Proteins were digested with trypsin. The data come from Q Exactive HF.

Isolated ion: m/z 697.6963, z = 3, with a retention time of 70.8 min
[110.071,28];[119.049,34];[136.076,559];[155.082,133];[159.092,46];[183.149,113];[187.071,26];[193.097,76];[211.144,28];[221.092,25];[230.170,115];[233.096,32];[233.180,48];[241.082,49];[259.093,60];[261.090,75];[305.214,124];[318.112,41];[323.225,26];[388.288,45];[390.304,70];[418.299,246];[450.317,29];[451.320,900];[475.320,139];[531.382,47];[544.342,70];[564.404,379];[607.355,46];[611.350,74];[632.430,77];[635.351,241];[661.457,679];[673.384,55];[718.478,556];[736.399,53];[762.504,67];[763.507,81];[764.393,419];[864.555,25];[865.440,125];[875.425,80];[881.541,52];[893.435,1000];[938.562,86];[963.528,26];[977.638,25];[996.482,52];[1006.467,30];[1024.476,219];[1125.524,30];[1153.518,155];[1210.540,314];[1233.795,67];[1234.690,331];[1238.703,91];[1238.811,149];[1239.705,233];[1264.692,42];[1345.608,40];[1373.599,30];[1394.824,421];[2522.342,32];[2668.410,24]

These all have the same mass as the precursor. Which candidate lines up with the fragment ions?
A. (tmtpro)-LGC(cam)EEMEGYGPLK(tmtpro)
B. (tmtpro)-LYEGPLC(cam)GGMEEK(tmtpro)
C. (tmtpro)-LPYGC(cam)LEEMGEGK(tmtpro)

A

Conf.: 0.99
Assignments: 136.076 imm Y; 155.082 internal GP; 183.149 internal PL-CO; 187.071 internal EG; 193.097 internal GY-CO; 211.144 internal PL; 221.092 internal GY; 233.096 internal EM-CO; 241.082 internal EE-H2O; 259.093 internal EE; 261.090 internal EM; 305.214 whole tag; 318.112 internal MEG; 390.304 a1; 418.299 b1; 451.320 y1; 475.320 b2; 564.404 y2; 607.355 a3; 635.351 b3; 661.457 y3; 718.478 y4; 736.399 a4; 764.393 b4; 865.440 a5; 875.425 b5-H2O; 881.541 y5; 893.435 b5; 938.562 y6; 996.482 a6; 1006.467 b6-H2O; 1024.476 b6; 1125.524 a7; 1153.518 b7; 1210.540 b8; 1345.608 a9; 1373.599 b9